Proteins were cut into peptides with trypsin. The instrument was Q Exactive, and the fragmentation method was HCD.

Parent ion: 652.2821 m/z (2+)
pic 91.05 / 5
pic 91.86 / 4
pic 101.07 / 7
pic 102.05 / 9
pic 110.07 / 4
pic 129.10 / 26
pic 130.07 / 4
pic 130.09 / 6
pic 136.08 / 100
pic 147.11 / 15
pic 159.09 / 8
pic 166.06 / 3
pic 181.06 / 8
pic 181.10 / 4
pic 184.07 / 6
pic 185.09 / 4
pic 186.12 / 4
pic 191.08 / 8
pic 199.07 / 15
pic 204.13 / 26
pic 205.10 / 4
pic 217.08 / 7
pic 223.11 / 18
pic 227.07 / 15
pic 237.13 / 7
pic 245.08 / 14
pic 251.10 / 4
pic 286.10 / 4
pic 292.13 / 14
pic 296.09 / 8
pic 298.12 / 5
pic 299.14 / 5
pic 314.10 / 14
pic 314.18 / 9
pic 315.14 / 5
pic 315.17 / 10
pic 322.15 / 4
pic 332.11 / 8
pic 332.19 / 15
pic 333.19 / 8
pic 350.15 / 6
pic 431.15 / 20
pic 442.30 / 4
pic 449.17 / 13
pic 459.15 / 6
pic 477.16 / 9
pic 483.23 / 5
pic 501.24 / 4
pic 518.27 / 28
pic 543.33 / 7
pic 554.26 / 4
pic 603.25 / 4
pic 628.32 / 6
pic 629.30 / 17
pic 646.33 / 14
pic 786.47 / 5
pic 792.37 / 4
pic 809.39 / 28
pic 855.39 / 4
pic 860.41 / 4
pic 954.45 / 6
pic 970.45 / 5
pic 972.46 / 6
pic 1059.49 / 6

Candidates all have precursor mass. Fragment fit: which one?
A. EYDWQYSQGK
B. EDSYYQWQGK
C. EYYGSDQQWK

The answer is B, EDSYYQWQGK.

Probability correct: 99%
Fragment ions: 136.08 [immonium Y]; 518.27 [y4]; 809.39 [y6]; 129.10 [y1-H2O]; 204.13 [y2]; 223.11 [internal SY-CO]; 629.30 [y5-NH3]; 147.11 [y1]; 227.07 [b2-H2O]; 332.19 [y3]; 292.13 [internal YQ]; 314.10 [b3-H2O]; 646.33 [y5]; 245.08 [b2]; 314.18 [y3-H2O]; 102.05 [a1]; 477.16 [b4-H2O]; 332.11 [b3]; 159.09 [immonium W]; 217.08 [a2]; 101.07 [immonium Q]; 972.46 [y7]; 1059.49 [y8]; 130.09 [y1-NH3]; 186.12 [y2-H2O]; 792.37 [y6-NH3]; 501.24 [y4-NH3]; 251.10 [internal SY]